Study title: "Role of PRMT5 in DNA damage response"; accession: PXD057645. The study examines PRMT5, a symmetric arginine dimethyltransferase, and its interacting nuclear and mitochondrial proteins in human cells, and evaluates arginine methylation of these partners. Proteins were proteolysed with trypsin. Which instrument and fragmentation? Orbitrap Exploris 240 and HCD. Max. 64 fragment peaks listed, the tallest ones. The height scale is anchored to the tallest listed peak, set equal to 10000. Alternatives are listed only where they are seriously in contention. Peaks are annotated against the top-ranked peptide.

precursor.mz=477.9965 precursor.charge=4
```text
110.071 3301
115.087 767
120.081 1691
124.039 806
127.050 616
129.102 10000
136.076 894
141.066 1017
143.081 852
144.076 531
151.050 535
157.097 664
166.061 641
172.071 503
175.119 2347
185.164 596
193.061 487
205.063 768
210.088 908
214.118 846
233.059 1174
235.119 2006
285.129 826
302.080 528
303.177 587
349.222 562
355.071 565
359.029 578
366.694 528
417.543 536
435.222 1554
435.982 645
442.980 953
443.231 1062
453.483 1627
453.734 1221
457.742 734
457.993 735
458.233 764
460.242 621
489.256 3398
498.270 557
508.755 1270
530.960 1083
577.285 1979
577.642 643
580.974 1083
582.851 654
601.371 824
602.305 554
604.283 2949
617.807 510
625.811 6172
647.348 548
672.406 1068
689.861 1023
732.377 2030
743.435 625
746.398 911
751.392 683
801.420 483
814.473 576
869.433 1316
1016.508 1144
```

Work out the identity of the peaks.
{"y1 +R": 175.119, "y2 +Q": 303.177, "y3 +W": 489.256, "y4 +D": 604.283, "y5 +K": 732.377, "y5²⁺": 366.694, "y6 +H": 869.433, "y6²⁺": 435.222, "y7 +F": 1016.508, "y7²⁺": 508.755, "y8²⁺ +H": 577.285, "y9²⁺ +P": 625.811, "y9³⁺": 417.543, "y10²⁺ +K": 689.861, "y10³⁺": 460.242, "y11²⁺ +L": 746.398, "y12³⁺ +V": 530.960, "b2 +NG": 172.071, "b3-NH3": 302.080, "a2": 144.076, "int GM[Oxidation]": 205.063, "int PH": 235.119, "H immonium": 110.071, "F immonium": 120.081}

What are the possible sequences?
NGM[Oxidation]VLKPHFHKDWQR
Confidence in the match: 0.99
Competing matches: none

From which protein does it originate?
Large ribosomal subunit protein eL13 (RPL13, P26373), residues 6 to 20.

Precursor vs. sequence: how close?
Expected m/z 477.9967; deviation -0.4 ppm.

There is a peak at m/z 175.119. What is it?
The signal at m/z 175.119 corresponds to y1, namely the last residue (R), charge 1+.